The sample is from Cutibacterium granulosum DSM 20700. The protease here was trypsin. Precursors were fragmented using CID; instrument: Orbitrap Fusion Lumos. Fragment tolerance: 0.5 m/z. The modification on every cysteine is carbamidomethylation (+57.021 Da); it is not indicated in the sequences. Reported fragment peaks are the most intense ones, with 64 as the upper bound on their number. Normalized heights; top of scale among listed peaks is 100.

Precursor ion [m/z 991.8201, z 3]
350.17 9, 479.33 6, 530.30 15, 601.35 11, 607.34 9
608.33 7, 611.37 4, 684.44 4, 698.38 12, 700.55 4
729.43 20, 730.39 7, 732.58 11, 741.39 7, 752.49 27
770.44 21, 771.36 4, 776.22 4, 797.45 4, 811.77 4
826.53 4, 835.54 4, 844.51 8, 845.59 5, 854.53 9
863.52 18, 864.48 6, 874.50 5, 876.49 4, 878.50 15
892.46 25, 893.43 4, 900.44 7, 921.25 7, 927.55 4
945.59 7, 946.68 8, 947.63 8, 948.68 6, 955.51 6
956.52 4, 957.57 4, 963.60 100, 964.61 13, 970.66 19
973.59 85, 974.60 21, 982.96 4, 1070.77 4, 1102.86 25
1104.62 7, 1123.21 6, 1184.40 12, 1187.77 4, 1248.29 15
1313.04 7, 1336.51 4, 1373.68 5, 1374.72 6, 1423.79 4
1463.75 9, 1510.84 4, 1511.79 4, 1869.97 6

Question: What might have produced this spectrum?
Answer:
- VLHEKYPELNEASPFDM(+15.99)IDKAPEER (0.99)

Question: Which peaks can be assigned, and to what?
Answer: 350.17 (b(3)), 479.33 (b(4)), 530.30 (y(4)), 601.35 (y(5)), 607.34 (b(5)), 729.43 (y(6)), 730.39 (y(6) isotope), 732.58 (y(12)(2+)), 752.49 (b(6)-18), 770.44 (b(6)), 771.36 (b(6) isotope), 844.51 (y(7)), 845.59 (y(7) isotope), 1102.86 (y(19)(2+)), 1104.62 (y(9)), 1123.21 (b(19)(2+)), 1184.40 (y(20)(2+)), 1248.29 (y(21)(2+)), 1423.79 (b(12)), 1463.75 (y(12)), 1510.84 (b(13)), 1511.79 (b(13) isotope), 1869.97 (b(16))

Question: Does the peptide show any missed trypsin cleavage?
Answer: Yes, 2: after K5 and K20.

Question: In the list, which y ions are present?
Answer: y4, y5, y6, y7, y9, y12, y19, y20 and y21.

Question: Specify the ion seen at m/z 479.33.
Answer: Ion b(4) is the peak at m/z 479.33: the first 4 residues (VLHE), charge 1+.

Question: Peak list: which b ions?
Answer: b3, b4, b5, b6, b12, b13, b16 and b19.